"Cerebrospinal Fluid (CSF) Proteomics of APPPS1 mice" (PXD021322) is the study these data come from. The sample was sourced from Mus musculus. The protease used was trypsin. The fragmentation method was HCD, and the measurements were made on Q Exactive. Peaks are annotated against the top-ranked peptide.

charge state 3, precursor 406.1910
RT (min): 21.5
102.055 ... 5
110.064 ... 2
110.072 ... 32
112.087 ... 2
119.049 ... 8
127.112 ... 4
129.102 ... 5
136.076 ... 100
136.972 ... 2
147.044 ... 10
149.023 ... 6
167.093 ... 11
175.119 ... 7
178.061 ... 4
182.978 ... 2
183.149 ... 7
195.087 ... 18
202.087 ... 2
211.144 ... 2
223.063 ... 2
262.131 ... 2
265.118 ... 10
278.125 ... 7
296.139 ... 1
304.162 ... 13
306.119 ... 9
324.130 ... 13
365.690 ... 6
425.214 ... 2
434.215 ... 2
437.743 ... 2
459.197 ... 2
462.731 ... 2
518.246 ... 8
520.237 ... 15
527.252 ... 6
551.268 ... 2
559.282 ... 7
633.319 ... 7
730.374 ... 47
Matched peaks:
| m/z | ion |
|---|---|
| 175.119 | y1 +R |
| 304.162 | y2 +E |
| 520.237 | y4 +SE |
| 633.319 | y5 +L |
| 730.374 | y6 +P |
| 365.690 | y6(2+) |
| 462.731 | y8(2+) +GH |
| 527.252 | y9(2+) +E |
| 425.214 | y7-18(2+) |
| 518.246 | y9-18(2+) |
| 265.118 | a2 |
| 167.093 | internal-GH-28 |
| 183.149 | internal-PL-28 |
| 195.087 | internal-GH |
| 211.144 | internal-PL |
| 306.119 | internal-EGH-18 |
| 324.130 | internal-EGH |
| 102.055 | Imm-E |
| 110.072 | Imm-H |
| 112.087 | Imm-R-17 |
| 136.076 | Imm-Y |
Top candidate: YEGHPLSEER
Certainty: firm, 99%
Also possible: none
Modifications: none | Formula: C52H77N15O19 | Monoisotopic mass: 1215.5520 Da | Protein: Secretogranin-1 (Chgb, P16014) | Observed mass: 1215.551 Da